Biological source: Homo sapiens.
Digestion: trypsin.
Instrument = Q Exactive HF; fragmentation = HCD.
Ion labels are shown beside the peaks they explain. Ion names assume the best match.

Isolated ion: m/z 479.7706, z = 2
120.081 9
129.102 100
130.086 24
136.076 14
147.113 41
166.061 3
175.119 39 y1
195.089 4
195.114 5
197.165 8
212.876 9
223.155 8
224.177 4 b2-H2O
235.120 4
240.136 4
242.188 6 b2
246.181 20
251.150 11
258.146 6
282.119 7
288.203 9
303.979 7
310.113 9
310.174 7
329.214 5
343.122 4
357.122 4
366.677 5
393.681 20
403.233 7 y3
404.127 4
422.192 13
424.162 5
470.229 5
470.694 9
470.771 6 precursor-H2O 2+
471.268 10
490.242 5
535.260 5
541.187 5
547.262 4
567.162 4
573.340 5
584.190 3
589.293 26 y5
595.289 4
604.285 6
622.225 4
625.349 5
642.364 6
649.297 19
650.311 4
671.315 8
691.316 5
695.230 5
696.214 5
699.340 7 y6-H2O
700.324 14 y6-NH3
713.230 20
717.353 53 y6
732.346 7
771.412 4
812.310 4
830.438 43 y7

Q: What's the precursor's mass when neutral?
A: 957.527 Da = 2 × (m/z − 1.00728).

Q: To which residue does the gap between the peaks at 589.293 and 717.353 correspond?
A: Here the gap is 128.060, a match for glutamine (Q) with its residue mass of 128.059.

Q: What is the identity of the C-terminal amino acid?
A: Residue: arginine (R).

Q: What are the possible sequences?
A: KLQGEIDR
Chance of being right: 0.99
Close rivals: n/a

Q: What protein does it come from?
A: CCR4-NOT transcription complex subunit 3 (CNOT3, O75175), residues 6 to 13.